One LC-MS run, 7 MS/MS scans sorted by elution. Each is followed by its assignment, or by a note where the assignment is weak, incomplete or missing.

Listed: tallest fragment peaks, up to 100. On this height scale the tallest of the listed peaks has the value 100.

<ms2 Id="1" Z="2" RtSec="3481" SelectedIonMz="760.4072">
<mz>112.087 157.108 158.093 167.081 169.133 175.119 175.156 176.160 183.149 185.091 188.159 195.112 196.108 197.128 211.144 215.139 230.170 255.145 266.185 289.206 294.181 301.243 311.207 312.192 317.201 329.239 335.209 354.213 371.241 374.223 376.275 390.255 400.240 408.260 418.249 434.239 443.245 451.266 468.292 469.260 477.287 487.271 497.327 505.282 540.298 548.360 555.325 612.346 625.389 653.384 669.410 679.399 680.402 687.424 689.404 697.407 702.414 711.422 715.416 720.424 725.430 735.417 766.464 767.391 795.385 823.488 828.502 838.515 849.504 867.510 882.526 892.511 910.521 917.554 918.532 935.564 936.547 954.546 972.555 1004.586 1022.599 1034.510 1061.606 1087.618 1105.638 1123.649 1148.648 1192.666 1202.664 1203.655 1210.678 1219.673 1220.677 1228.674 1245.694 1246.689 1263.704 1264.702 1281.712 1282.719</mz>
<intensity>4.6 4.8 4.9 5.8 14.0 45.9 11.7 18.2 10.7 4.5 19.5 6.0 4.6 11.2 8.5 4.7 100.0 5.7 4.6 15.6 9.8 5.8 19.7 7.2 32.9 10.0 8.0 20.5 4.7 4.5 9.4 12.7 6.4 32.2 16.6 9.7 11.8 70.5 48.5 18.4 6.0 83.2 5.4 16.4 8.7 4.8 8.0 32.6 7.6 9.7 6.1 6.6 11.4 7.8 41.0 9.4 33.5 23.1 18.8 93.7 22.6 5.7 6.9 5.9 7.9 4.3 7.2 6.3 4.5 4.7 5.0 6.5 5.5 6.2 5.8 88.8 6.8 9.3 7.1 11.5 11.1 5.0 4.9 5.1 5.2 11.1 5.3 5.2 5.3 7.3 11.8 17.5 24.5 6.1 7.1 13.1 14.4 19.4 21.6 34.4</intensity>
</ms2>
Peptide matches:
- [TMT6plex]-STS[Phospho]PIIGSPPVR (confidence 95%)
Bond coverage: 10 of 11
Protein match: Protein PAT1 homolog 1 (PATL1, Q86TB9)
Position in protein: 177-188
Residues whose order the peaks leave open: P10-V11
Fragment matches: {"175.119": "y1+", "371.241": "y3+", "468.292": "y4+", "555.325": "y5+", "612.346": "y6+", "725.430": "y7+", "838.515": "y8+", "935.564": "y9+", "317.201": "b1+", "418.249": "b2+", "795.385": "b5+", "157.108": "y1-H2O+", "158.093": "y1-NH3+", "354.213": "y3-NH3+", "451.266": "y4-NH3+", "917.554": "y9-H2O+", "918.532": "y9-NH3+", "1004.586": "y10-H3PO4+", "1105.638": "y11-H3PO4+", "400.240": "b2-H2O+", "487.271": "b3-H3PO4+", "697.407": "b5-H3PO4+", "867.510": "b7-H3PO4+", "954.546": "b8-H3PO4+", "1034.510": "b8-H2O+", "1148.648": "b10-H3PO4+", "289.206": "a1+", "390.255": "a2+", "767.391": "a5+", "711.422": "precursor-H3PO4++", "294.181": "int(PPV)", "112.087": "imm R-NH3", "230.170": "cleaved tag"}

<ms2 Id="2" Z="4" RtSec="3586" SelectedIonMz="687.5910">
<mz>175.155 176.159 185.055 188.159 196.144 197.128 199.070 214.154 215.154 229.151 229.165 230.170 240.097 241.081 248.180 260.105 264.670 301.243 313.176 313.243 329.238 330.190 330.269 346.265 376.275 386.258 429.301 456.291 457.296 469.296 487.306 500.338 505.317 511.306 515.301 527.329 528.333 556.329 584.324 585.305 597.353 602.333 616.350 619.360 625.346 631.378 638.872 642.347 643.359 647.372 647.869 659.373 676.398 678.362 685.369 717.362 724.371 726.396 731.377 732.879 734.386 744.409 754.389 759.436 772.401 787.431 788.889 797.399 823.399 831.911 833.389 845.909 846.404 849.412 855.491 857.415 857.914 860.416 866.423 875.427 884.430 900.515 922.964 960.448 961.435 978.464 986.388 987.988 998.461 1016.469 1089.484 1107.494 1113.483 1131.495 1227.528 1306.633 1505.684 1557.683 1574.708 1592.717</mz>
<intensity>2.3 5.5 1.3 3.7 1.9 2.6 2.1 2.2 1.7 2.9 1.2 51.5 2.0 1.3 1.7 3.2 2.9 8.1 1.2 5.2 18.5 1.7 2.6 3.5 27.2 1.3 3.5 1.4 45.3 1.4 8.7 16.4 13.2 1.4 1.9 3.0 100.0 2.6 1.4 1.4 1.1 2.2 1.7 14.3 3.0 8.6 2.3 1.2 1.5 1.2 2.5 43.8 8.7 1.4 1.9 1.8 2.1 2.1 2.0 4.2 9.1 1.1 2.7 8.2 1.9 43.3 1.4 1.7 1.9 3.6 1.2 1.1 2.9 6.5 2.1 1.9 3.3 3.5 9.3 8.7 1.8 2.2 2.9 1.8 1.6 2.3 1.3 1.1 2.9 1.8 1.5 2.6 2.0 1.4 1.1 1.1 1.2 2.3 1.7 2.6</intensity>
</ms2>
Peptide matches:
- [TMT6plex]-VQAMQISS[Phospho]EK[TMT6plex]EEDDNEK[TMT6plex] (confidence 85%)
- [TMT6plex]-VQAMQIS[Phospho]SEK[TMT6plex]EEDDNEK[TMT6plex] (confidence 15%)
Bond coverage: 14 of 16
Protein match: Protein CDV3 homolog (CDV3, Q9UKY7)
Position in protein: 100-116
Residues whose order the peaks leave open: S7-S8
Fragment matches (first sequence): {"376.275": "y1+", "505.317": "y2+", "619.360": "y3+", "734.386": "y4+", "849.412": "y5+", "1107.494": "y7+", "732.879": "y8++", "797.399": "y9++", "329.238": "b1+", "457.296": "b2+", "528.333": "b3+", "659.373": "b4+", "787.431": "b5+", "900.515": "b6+", "487.306": "y2-H2O+", "602.333": "y3-NH3+", "717.362": "y4-NH3+", "960.448": "y6-H2O+", "961.435": "y6-NH3+", "1089.484": "y7-H2O+", "724.371": "y8-NH3++", "788.889": "y9-NH3++", "831.911": "y10-H3PO4++", "875.427": "y11-H3PO4++", "511.306": "b3-NH3+", "642.347": "b4-NH3+", "301.243": "a1+", "429.301": "a2+", "500.338": "a3+", "631.378": "a4+", "759.436": "a5+", "260.105": "int(MQ)", "616.350": "int(EK[TMT6plex]E)", "731.377": "int(K[TMT6plex]EED)", "230.170": "cleaved tag"}

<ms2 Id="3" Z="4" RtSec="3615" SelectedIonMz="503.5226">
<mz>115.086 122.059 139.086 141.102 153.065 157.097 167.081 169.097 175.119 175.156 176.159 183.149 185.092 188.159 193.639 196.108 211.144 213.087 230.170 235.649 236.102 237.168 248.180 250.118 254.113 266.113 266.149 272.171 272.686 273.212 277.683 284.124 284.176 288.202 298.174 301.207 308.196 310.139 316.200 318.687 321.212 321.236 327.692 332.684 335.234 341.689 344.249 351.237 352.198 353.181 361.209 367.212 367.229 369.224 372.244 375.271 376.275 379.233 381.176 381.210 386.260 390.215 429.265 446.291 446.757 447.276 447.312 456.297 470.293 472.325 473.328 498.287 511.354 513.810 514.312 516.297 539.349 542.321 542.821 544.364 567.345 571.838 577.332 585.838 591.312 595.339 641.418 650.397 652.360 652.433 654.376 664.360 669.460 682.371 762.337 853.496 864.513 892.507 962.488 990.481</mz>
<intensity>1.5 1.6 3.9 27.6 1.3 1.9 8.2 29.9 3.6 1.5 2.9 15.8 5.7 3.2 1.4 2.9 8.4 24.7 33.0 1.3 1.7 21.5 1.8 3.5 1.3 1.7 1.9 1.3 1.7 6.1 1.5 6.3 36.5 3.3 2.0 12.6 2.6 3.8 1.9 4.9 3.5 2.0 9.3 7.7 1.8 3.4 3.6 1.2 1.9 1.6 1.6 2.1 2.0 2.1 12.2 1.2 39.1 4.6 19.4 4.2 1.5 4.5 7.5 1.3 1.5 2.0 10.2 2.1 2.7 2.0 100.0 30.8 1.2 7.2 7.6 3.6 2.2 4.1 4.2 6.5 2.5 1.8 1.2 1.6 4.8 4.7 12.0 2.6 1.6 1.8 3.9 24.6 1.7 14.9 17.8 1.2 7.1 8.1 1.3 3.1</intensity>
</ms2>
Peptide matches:
- [TMT6plex]-AAGS[Phospho]PSPLPAPDPAPK[TMT6plex] (confidence 90%)
- [TMT6plex]-AAGSPS[Phospho]PLPAPDPAPK[TMT6plex] (confidence 10%)
Bond coverage: 9 of 15
Protein match: Tether containing UBX domain for GLUT4 (ASPSCR1, Q9BZE9)
Position in protein: 497-512
Residues whose order the peaks leave open: S4-L8, P9-A10, P11-D12
Fragment matches (first sequence): {"376.275": "y1+", "473.328": "y2+", "237.168": "y2++", "544.364": "y3+", "272.686": "y3++", "641.418": "y4+", "321.212": "y4++", "853.496": "y6+", "301.207": "b1+", "372.244": "b2+", "429.265": "b3+", "990.481": "b8+", "456.297": "y2-NH3+", "498.287": "b4-H3PO4+", "595.339": "b5-H3PO4+", "682.371": "b6-H3PO4+", "762.337": "b6-H2O+", "892.507": "b8-H3PO4+", "273.212": "a1+", "344.249": "a2+", "962.488": "a8+", "141.102": "int(PA-CO)", "157.097": "int(PS-CO)", "167.081": "int(PS-H2O)", "169.097": "int(PA)", "183.149": "int(PL-CO)", "185.092": "int(PS)", "211.144": "int(PL)", "213.087": "int(PD)", "266.149": "int(PAP)", "284.124": "int(APD)", "298.174": "int(SPL)", "308.196": "int(PLP)", "310.139": "int(PDP)", "379.233": "int(PLPA)", "381.176": "int(PAPD)", "591.312": "int(PLPAPD)", "230.170": "cleaved tag"}

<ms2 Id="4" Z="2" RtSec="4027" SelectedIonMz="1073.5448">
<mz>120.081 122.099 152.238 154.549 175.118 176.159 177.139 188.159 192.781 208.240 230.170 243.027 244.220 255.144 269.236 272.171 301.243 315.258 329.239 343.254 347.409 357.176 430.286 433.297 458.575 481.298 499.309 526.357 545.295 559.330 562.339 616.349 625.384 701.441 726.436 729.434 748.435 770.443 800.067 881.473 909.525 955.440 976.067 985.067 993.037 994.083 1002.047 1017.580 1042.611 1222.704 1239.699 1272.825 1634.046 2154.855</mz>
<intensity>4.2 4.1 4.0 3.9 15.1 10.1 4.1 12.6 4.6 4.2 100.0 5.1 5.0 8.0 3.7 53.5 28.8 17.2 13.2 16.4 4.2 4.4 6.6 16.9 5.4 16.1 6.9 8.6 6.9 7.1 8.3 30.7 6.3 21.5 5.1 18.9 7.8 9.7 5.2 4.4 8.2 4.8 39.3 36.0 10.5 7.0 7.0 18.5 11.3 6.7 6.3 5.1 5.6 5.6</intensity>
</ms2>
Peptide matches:
- [TMT6plex]-ISEGLPT[Phospho]PTK[TMT6plex]MT[Phospho]PR (confidence 75%)
- [TMT6plex]-ISEGLPTPT[Phospho]K[TMT6plex]MT[Phospho]PR (confidence 15%)
- [TMT6plex]-ISEGLPT[Phospho]PT[Phospho]K[TMT6plex]MTPR (confidence 10%)
Protein match: Retinoblastoma-associated protein (RB1, P06400)
Position in protein: 815-828
Fragment matches (first sequence): {"175.118": "y1+", "272.171": "y2+", "343.254": "b1+", "430.286": "b2+", "559.330": "b3+", "616.349": "b4+", "729.434": "b5+", "255.144": "y2-NH3+", "909.525": "b7-H3PO4+", "315.258": "a1+", "701.441": "a5+", "230.170": "cleaved tag"}

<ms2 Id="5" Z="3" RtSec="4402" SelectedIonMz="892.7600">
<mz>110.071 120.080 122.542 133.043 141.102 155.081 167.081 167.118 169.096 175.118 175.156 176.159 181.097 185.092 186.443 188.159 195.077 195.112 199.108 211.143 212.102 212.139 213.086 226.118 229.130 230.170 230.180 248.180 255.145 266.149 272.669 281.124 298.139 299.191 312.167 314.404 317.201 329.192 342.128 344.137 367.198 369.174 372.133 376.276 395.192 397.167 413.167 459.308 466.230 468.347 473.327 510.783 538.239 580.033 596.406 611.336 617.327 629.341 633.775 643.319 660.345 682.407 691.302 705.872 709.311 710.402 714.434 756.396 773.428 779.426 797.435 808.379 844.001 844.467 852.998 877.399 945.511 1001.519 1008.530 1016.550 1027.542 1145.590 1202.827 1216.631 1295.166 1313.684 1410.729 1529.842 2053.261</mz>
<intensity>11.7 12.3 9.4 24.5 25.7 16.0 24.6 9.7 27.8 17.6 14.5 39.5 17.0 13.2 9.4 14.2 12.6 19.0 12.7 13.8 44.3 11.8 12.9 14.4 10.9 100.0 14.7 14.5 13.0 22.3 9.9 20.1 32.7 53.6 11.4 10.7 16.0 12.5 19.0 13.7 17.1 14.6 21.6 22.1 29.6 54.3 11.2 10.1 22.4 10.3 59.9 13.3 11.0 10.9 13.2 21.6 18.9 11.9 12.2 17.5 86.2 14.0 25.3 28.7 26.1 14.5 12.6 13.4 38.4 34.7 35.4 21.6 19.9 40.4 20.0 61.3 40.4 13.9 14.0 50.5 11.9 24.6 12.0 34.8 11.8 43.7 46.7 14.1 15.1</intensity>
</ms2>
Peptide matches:
- [TMT6plex]-S[Phospho]PTNVSPNC[Carbamidomethyl]PPAEATALPFSGPR (confidence 98%)
Bond coverage: 14 of 22
Protein match: Centrosomal protein of 68 kDa (CEP68, Q76N32)
Position in protein: 349-371
Residues whose order the peaks leave open: P2-N4, S6-C9, P18-S20, G21-P22
Fragment matches: {"175.118": "y1+", "329.192": "y3+", "660.345": "y6+", "773.428": "y7+", "844.467": "y8+", "945.511": "y9+", "1016.550": "y10+", "1145.590": "y11+", "1216.631": "y12+", "1313.684": "y13+", "1410.729": "y14+", "705.872": "y14++", "397.167": "b1+", "709.311": "b4+", "808.379": "b5+", "255.145": "y2-NH3+", "312.167": "y3-NH3+", "643.319": "y6-NH3+", "756.396": "y7-NH3+", "611.336": "b4-H3PO4+", "691.302": "b4-H2O+", "710.402": "b5-H3PO4+", "797.435": "b6-H3PO4+", "877.399": "b6-H2O+", "1008.530": "b8-H3PO4+", "369.174": "a1+", "466.230": "a2+", "141.102": "int(PA-CO)", "155.081": "int(GP)", "167.081": "int(SP-H2O)", "167.118": "int(PP-CO)", "169.096": "int(PA)", "181.097": "int(PT-H2O)", "185.092": "int(SP)", "195.112": "int(PP)", "199.108": "int(PT)", "211.143": "int(LP)", "212.102": "int(PN)", "266.149": "int(PPA)", "298.139": "int(PAE)", "372.133": "int(PNC[Carbamidomethyl])", "395.192": "int(PPAE)", "120.080": "imm F", "133.043": "imm C(cam)", "230.170": "cleaved tag"}

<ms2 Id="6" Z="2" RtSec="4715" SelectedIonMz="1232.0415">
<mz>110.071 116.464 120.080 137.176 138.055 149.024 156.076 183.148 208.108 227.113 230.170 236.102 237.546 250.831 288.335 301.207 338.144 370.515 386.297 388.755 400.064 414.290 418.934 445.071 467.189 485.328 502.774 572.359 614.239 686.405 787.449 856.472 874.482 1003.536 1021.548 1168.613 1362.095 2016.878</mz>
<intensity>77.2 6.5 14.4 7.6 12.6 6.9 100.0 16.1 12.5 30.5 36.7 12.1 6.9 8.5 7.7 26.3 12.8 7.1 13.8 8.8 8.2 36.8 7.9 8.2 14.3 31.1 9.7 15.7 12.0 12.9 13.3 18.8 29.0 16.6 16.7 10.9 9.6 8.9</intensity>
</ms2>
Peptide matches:
- [TMT6plex]-ALASNTSFFSGC[Carbamidomethyl]S[Phospho]PIEEEAH (confidence 70%)
- [TMT6plex]-ALASNTSFFS[Phospho]GC[Carbamidomethyl]SPIEEEAH (confidence 30%)
Fragment matches (first sequence): {"156.076": "y1+", "227.113": "y2+", "614.239": "y5+", "301.207": "b1+", "414.290": "b2+", "485.328": "b3+", "572.359": "b4+", "686.405": "b5+", "787.449": "b6+", "874.482": "b7+", "1021.548": "b8+", "1168.613": "b9+", "338.144": "y3-H2O+", "467.189": "y4-H2O+", "856.472": "b7-H2O+", "1003.536": "b8-H2O+", "386.297": "a2+", "110.071": "imm H", "120.080": "imm F", "230.170": "cleaved tag"}

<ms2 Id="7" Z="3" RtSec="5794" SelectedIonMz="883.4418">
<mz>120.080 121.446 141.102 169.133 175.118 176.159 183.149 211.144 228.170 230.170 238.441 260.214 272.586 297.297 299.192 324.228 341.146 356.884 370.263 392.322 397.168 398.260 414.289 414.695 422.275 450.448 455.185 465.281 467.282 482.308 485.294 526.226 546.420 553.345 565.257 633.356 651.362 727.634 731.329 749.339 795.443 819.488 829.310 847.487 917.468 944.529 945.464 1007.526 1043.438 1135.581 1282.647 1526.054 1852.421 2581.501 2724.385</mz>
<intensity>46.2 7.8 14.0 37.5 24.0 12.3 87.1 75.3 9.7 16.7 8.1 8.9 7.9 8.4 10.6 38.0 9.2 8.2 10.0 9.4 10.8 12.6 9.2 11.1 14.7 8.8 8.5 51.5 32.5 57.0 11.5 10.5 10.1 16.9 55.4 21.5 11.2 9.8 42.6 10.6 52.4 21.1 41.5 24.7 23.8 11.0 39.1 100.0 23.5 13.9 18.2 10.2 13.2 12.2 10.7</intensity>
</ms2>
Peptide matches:
- [TMT6plex]-S[Phospho]VS[Phospho]PSPVPLLFQPDQNAPPIR (confidence 95%)
- [TMT6plex]-S[Phospho]VSPS[Phospho]PVPLLFQPDQNAPPIR (confidence 5%)
Bond coverage: 9 of 20
Residues whose order the peaks leave open: V2-V7, P8-L10, P13-D14, Q15-N16, P18-I20
Fragment matches (first sequence): {"175.118": "y1+", "482.308": "y4+", "553.345": "y5+", "795.443": "y7+", "1007.526": "y9+", "1135.581": "y10+", "1282.647": "y11+", "397.168": "b1+", "1043.438": "b7+", "465.281": "y4-NH3+", "398.260": "b2-H3PO4+", "565.257": "b3-H3PO4+", "749.339": "b5-H3PO4+", "829.310": "b5-H2O+", "945.464": "b7-H3PO4+", "183.149": "int(PL-CO)", "211.144": "int(PL)", "324.228": "int(PLL)", "341.146": "int(QPD)", "455.185": "int(PDQN)", "526.226": "int(PDQNA)", "120.080": "imm F", "230.170": "cleaved tag"}

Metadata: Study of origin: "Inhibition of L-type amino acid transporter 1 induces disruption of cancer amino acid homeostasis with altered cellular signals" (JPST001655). Sample origin: Homo sapiens. Sample conditions: material: biliary tract cancer cells; strain: KKU-100; time: 30 min; extract: Fe(III)-IMAC phosphopeptide enrichment. Digested with trypsin. Data acquired on Q Exactive.